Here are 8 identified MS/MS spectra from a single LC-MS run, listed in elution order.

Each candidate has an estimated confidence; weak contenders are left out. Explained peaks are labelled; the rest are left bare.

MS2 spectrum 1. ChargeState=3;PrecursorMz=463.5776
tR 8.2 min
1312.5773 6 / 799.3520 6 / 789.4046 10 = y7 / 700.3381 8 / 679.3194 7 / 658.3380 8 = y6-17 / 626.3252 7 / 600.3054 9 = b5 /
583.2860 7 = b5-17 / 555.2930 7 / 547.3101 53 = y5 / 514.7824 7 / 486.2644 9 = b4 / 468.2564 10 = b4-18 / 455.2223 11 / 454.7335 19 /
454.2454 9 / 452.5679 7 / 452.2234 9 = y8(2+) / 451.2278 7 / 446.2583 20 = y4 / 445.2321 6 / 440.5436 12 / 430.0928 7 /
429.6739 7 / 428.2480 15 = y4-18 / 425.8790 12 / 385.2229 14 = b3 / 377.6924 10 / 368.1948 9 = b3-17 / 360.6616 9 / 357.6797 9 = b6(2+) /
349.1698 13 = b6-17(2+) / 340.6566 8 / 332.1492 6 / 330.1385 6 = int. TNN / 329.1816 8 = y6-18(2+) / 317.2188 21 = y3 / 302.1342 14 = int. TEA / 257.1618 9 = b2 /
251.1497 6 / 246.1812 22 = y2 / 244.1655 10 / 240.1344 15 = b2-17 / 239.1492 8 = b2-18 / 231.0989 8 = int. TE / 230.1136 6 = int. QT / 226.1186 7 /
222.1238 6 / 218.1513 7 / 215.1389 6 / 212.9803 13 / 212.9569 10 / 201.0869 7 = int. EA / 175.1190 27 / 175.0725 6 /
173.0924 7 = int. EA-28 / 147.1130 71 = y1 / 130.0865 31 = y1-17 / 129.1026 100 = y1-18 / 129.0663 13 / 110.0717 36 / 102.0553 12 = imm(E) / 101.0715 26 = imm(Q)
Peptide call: KQQTNNQTEAVK
Chance of being right: 0.99
Modified residues: none
Monoisotopic mass: 1387.7056 Da
Explained intensity: 63%
Bond coverage: 10 of 11
Neutral mass: 1387.711 Da

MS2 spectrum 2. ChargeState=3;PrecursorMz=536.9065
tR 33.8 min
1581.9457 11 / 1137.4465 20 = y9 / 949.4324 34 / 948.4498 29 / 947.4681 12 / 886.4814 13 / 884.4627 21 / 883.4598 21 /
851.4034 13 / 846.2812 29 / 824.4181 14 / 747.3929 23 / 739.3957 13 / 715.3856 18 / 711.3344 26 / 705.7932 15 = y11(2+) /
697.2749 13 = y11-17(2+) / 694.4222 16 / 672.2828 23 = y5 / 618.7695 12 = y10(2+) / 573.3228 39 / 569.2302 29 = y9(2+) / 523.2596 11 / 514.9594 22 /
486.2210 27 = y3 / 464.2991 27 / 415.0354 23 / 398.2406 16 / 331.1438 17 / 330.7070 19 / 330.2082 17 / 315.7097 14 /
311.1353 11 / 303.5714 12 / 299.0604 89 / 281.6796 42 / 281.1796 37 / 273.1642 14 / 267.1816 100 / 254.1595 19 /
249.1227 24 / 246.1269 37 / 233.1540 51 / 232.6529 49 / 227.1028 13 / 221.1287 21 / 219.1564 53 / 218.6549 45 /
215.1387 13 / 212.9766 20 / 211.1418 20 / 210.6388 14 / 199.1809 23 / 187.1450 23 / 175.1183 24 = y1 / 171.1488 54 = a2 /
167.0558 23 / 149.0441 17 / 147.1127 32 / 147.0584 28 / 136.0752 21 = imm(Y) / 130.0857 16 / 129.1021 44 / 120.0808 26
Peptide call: VVC[+71.0371]VGMNYADHC[+71.0371]R
Chance of being right: 0.90
Modified residues: propionamide on C3 and propionamide on C12
Monoisotopic mass: 1607.7007 Da
Explained intensity: 14%
Bond coverage: 6 of 12
Neutral mass: 1607.698 Da

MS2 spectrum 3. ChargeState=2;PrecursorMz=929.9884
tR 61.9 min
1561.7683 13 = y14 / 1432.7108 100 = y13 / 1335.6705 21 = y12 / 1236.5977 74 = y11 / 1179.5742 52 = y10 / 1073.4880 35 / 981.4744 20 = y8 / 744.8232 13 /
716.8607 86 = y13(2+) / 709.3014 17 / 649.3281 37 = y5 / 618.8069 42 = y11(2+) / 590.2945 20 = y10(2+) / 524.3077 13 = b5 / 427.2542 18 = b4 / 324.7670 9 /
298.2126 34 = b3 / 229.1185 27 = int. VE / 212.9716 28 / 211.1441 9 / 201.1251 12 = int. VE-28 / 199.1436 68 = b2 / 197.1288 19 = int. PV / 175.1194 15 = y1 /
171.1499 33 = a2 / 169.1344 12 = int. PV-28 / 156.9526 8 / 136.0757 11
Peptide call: VVVEPVGPTGFQPETFR
Chance of being right: 0.99
Modified residues: none
Monoisotopic mass: 1857.9625 Da
Explained intensity: 85%
Bond coverage: 9 of 16
Neutral mass: 1857.962 Da

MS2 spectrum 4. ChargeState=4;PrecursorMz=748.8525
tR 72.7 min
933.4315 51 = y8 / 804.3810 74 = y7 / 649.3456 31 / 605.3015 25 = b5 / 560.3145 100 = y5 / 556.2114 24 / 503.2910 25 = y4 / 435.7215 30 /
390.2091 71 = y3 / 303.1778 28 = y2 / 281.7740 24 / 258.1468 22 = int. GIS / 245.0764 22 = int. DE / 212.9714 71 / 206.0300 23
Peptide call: VLDNYLTSPLPDEVDETSAEDEGISQR
Chance of being right: 0.90
Modified residues: none
Monoisotopic mass: 2991.3833 Da
Explained intensity: 67%
Bond coverage: 7 of 26
Neutral mass: 2991.381 Da

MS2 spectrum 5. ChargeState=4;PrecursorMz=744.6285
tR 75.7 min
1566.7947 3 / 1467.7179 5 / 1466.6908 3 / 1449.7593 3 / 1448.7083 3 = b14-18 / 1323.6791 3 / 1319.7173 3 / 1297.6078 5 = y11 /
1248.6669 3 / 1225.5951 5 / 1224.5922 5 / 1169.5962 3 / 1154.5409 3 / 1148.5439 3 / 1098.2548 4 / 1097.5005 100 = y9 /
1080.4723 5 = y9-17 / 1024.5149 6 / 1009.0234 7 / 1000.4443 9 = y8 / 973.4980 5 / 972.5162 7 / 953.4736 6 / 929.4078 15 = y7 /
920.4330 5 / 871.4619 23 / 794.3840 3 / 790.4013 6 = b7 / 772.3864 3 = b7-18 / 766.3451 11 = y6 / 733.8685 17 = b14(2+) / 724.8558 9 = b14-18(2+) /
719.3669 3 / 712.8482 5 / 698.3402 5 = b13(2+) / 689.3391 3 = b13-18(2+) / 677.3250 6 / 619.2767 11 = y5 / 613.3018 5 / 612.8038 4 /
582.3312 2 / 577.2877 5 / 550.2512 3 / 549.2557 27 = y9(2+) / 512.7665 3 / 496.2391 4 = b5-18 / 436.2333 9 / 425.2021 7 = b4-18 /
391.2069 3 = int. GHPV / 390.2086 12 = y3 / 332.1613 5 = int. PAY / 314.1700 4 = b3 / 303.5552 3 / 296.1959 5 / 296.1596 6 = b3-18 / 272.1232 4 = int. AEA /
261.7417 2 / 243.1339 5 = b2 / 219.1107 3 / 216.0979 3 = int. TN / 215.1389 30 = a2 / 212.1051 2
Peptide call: EIAEAYLGHPVTNAVITVPAYFNDSQR
Chance of being right: 0.99
Modified residues: none
Monoisotopic mass: 2974.4825 Da
Explained intensity: 65%
Bond coverage: 12 of 26
Neutral mass: 2974.485 Da

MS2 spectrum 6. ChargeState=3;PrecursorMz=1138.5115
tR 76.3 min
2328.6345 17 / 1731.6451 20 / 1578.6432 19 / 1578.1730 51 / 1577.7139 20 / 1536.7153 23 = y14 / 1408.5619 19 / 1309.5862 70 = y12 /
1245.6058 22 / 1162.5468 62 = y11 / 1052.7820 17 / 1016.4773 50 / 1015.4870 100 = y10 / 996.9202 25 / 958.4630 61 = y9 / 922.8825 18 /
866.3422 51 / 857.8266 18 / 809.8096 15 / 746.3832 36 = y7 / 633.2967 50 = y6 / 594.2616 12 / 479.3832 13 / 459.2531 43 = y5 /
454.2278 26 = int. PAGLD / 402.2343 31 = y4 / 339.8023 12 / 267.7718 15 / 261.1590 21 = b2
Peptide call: LFPAGLDQTDMHGDSEYNIM[+15.9949]FGPDIC[+71.0371]GPGTK
Chance of being right: 0.90
Modified residues: oxidation on M20 and propionamide on C26
Monoisotopic mass: 3412.5050 Da
Explained intensity: 56%
Bond coverage: 10 of 30
Neutral mass: 3412.513 Da

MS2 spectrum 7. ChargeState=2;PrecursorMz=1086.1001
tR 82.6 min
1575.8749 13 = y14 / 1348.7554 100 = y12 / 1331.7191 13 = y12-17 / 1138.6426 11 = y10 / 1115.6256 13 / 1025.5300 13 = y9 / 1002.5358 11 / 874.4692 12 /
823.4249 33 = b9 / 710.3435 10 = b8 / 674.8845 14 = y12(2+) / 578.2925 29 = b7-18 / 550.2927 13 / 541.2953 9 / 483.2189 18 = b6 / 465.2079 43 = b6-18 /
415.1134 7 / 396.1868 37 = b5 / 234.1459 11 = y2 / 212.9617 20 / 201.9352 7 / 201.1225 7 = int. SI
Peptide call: [-17.0265]-QGGLGSINIPLLADLNHQISK
Chance of being right: 0.90
Modified residues: cyclisation to pyroglutamate on the N-terminus
Monoisotopic mass: 2170.1746 Da
Explained intensity: 79%
Bond coverage: 8 of 20
Neutral mass: 2170.186 Da

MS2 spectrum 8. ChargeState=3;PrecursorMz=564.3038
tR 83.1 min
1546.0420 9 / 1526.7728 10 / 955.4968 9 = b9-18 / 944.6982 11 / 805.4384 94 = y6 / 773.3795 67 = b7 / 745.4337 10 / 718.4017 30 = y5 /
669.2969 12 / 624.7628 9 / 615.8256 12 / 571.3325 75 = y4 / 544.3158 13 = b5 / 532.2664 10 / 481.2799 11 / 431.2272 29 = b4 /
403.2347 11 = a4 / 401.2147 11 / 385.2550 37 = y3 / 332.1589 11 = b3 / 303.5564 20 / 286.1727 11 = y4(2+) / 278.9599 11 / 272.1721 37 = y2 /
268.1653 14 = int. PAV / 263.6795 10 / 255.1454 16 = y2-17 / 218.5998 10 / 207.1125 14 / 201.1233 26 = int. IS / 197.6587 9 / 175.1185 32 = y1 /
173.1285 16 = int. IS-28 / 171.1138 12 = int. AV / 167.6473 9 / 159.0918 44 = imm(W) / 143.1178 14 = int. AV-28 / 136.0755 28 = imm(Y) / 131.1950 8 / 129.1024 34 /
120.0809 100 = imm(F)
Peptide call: YPAVINDISFWLPR
Chance of being right: 0.99
Modified residues: none
Monoisotopic mass: 1689.8879 Da
Explained intensity: 76%
Bond coverage: 10 of 13
Neutral mass: 1689.890 Da

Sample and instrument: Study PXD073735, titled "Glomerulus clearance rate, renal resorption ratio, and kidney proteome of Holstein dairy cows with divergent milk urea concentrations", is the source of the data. Species of origin: Bos taurus. The sample: strain: German Holstein; material: kidney cortex and medulla; medium: total mixed ration, 15% crude protein. The peptides come from proteins digested with trypsin. Data were collected on Q Exactive HF.